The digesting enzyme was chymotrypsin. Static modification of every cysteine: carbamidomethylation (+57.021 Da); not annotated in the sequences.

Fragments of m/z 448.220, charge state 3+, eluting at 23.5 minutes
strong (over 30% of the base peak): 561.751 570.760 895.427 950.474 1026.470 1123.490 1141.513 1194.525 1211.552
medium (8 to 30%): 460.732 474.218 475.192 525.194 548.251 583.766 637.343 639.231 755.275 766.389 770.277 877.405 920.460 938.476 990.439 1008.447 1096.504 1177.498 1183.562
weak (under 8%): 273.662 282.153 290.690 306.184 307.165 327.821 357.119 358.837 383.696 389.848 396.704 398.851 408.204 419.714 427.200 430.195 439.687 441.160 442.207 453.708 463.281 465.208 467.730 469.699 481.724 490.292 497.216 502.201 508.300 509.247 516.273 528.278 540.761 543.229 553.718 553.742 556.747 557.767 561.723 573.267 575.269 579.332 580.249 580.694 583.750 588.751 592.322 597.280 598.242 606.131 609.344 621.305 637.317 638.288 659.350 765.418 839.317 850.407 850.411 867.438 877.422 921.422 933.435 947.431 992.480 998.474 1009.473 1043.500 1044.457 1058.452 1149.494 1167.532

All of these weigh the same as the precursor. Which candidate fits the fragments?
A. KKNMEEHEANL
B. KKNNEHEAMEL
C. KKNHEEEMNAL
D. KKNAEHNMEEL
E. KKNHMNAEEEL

C.

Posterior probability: 0.99
Labelled peaks: b6++ = 383.696; b4-H2O+ = 490.292; b4+ = 508.300; KNHE internal = 509.247; HEEE internal = 525.194; b9-H2O++ = 561.751; b9++ = 570.760; b5+ = 637.343; b6+ = 766.389; a7+ = 867.438; b7-H2O+ = 877.422; b7+ = 895.427; a8+ = 998.474; b8+ = 1026.470; b9-NH3+ = 1123.490; a10+ = 1183.562; b10-NH3+ = 1194.525; b10+ = 1211.552